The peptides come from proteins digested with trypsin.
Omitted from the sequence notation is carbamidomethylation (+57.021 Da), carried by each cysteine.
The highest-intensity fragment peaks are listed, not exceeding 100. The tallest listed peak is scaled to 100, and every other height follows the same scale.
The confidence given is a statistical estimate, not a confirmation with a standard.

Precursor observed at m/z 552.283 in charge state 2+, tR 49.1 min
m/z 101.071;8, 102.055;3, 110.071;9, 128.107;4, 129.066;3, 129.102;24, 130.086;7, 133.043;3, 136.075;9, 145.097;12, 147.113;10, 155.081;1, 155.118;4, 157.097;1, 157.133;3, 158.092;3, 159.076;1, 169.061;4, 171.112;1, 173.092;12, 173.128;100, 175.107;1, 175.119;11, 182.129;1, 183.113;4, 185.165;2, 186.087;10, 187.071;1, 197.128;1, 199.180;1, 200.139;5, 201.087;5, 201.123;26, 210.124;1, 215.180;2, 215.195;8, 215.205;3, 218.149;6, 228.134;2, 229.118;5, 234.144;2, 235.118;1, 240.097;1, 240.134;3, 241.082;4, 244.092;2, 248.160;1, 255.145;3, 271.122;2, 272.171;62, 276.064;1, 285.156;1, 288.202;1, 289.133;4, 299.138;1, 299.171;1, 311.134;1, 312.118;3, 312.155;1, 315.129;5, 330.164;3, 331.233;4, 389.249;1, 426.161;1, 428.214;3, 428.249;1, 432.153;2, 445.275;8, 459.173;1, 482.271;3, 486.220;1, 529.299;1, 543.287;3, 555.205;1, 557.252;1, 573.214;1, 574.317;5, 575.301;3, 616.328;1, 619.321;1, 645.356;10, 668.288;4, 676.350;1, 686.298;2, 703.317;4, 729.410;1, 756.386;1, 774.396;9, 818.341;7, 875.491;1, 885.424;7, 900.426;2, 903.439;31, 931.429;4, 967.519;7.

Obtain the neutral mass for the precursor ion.
From (m/z − 1.00728) × 2 we get 1102.551 Da.

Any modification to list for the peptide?
Nope.

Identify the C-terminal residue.
K (lysine).

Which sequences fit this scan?
TVEEAENLAK (prob. 0.99)

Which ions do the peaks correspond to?
imm. E at 102.055, y1-H2O at 129.102, y1-NH3 at 130.086, y1 at 147.113, internal-EA-CO at 173.092, a2 at 173.128, b2-H2O at 183.113, y2-H2O at 200.139, internal-EA at 201.087, b2 at 201.123, y2 at 218.149, internal-NL at 228.134, internal-VE at 229.118, internal-EN at 244.092, internal-NLA at 299.171, b3-H2O at 312.155, internal-AEN at 315.129, b3 at 330.164, y3 at 331.233, internal-AENL at 428.214, y4-NH3 at 428.249, y4 at 445.275, internal-EEAE at 459.173, y5 at 574.317, y6 at 645.356, y7-H2O at 756.386, y7 at 774.396, y8-H2O at 885.424, y8 at 903.439

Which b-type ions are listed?
b2 and b3.

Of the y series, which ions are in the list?
y1, y2, y3, y4, y5, y6, y7 and y8.

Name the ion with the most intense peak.
The ion at m/z 173.128 is a2, corresponding to the first 2 residues (TV), charge 1+, minus CO.

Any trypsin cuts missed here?
None.